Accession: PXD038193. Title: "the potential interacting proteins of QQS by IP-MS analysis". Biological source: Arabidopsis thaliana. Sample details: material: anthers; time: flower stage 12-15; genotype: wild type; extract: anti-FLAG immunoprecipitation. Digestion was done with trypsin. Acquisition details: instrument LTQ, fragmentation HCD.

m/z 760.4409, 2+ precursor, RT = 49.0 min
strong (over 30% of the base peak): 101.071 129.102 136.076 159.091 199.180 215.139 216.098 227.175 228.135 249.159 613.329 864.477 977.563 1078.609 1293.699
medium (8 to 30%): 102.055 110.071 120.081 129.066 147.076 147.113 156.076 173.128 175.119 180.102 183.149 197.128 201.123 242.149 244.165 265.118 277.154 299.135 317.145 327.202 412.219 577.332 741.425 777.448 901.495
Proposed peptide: LISQTISSLTTSLR
Estimated confidence: very high
Modified residues: none
Molecular formula: C65H118N18O23
Intensity explained: 41%
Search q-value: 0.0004
Neutral mass: 1518.867 Da
Peak annotations:
  175.119 y1
  577.332 y5
  777.448 y7
  864.477 y8
  977.563 y9
  1078.609 y10
  1293.699 y12
  227.175 b2
  199.180 a2
  299.135 int. SQT-H2O
  317.145 int. SQT
  101.071 immonium Q